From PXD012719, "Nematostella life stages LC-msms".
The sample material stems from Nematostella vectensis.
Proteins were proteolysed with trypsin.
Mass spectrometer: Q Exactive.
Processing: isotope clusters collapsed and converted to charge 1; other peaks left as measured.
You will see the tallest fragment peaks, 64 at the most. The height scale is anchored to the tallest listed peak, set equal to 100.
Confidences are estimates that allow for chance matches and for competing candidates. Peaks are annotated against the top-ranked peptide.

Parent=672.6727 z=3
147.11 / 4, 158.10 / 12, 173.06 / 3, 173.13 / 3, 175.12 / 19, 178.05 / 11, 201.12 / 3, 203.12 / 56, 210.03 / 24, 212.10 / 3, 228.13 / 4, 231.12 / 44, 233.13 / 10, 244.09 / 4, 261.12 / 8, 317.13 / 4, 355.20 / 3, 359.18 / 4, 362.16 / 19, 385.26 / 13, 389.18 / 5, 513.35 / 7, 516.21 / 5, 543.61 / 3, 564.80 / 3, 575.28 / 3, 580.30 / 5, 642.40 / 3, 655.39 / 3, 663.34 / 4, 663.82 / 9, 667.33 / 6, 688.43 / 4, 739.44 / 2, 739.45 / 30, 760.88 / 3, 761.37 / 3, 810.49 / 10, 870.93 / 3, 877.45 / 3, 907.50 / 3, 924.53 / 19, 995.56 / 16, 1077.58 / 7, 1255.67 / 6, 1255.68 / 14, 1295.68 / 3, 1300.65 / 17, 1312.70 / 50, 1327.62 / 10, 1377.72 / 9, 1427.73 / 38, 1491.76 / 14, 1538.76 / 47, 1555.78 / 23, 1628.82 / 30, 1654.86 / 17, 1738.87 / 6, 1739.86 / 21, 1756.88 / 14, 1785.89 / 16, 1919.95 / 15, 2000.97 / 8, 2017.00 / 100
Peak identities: [(175.12, "y1"), (385.26, "y3"), (513.35, "y4"), (642.40, "y5"), (739.45, "y6"), (810.49, "y7"), (924.53, "y8"), (995.56, "y9"), (1255.68, "y11"), (1312.70, "y12"), (1427.73, "y13"), (1555.78, "y14"), (1654.86, "y15"), (1785.89, "y16"), (231.12, "b2"), (362.16, "b3"), (907.50, "y8-NH3"), (1295.68, "y12-NH3"), (1538.76, "y14-NH3"), (203.12, "a2"), (173.06, "internal-DG"), (228.13, "internal-VQ"), (233.13, "internal-PY-CO"), (244.09, "internal-QD"), (261.12, "internal-PY"), (355.20, "internal-PEK"), (359.18, "internal-MVQ"), (389.18, "internal-GPYA")]
Top hit: MVMVQDGPYANAPEKPLR
Confidence: 99%
Molecular formula: C88H142N24O26S2 | Monoisotopic mass: 2014.9969 Da | Error: -0.3 ppm | Bond coverage: 14 of 17 | Species: Nematostella vectensis | Neutral mass: 2014.996 Da | Stretches of unproven order: M1-V2, P8-Y9, P16-L17